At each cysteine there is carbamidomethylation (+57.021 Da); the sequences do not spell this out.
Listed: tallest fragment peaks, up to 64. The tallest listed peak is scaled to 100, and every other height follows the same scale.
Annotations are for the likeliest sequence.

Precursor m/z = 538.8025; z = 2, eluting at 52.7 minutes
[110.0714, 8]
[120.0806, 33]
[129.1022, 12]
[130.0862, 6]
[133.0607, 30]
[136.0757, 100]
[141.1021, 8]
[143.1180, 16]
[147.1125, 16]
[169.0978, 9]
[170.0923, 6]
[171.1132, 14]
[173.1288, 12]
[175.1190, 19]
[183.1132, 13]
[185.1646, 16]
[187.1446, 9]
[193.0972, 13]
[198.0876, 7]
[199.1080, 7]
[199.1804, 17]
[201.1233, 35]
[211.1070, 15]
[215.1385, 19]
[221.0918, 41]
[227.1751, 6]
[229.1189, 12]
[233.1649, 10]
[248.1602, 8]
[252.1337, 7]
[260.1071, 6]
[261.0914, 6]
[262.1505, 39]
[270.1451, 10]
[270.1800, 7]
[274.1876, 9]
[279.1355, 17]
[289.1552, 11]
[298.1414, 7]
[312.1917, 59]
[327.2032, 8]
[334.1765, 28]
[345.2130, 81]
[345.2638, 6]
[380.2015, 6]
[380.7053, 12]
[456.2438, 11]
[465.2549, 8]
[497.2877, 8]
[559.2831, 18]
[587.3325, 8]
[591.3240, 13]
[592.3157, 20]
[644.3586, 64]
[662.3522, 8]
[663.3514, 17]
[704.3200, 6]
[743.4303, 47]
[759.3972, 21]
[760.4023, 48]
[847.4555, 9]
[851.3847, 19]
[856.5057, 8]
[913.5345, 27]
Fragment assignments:
ion	m/z
y1 +K	147.1125
y2 +T	248.1602
y3 +P	345.2130
y6 +GLE	644.3586
y7 +V	743.4303
y8 +L	856.5057
y9 +G	913.5345
b2 +YG	221.0918
b3 +L	334.1765
y1-18	129.1022
y1-17	130.0862
y3-18	327.2032
y4-18	456.2438
a2	193.0972
int GLV	270.1800
immonium Y	136.0757
Suggested sequence: YGLVGLEPTK [very strong, 99%]
Molecular formula: C50H81N11O15 | Monoisotopic mass: 1075.5914 Da | Precursor error: -0.8 ppm | Share of listed intensity explained: 40% | Bond coverage: 7 of 9 | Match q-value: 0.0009 | From protein: SPRY domain-containing protein 4 (SPRYD4, Q8WW59) | Location: 54-63 | Taxon: Homo sapiens | Observed mass: 1075.590 Da

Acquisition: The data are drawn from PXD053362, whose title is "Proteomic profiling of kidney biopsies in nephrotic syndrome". The sample was prepared from Homo sapiens. Sample details: material: laser-microdissected kidney biopsy tissue (FFPE); clinical group: idiopathic nephrotic syndrome. The protease here was trypsin. Precursors were fragmented using HCD; instrument: Orbitrap Exploris 480.